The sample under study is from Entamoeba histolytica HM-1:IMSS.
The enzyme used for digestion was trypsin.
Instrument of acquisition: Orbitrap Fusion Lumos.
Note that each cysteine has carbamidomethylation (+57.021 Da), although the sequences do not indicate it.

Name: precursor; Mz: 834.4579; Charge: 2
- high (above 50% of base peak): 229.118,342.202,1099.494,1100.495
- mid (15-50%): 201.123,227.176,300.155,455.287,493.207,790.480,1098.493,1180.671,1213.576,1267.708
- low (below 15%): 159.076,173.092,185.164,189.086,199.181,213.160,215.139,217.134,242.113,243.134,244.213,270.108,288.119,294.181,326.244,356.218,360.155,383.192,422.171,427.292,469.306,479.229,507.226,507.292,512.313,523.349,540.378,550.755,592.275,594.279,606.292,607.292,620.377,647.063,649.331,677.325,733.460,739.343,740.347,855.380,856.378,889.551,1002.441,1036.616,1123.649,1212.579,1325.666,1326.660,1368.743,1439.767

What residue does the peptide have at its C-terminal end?
It is lysine (K).

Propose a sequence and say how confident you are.
IDATSGSFVGLLNVFK
Conf.: 99%

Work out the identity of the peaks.
201.12 a2
229.12 b2
270.11 internal DAT-H2O
288.12 internal DAT
294.18 y2
300.16 b3
383.19 b4-H2O
507.29 y4
620.38 y5
733.46 y6
790.48 y7
889.55 y8
1036.62 y9
1123.65 y10
1180.67 y11
1267.71 y12
1368.74 y13

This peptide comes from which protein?
Uncharacterized protein (EHI_104760, C4LZ84), residues 196 to 211.

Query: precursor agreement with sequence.
The theoretical m/z is 834.4538, which gives an error of +4.9 ppm.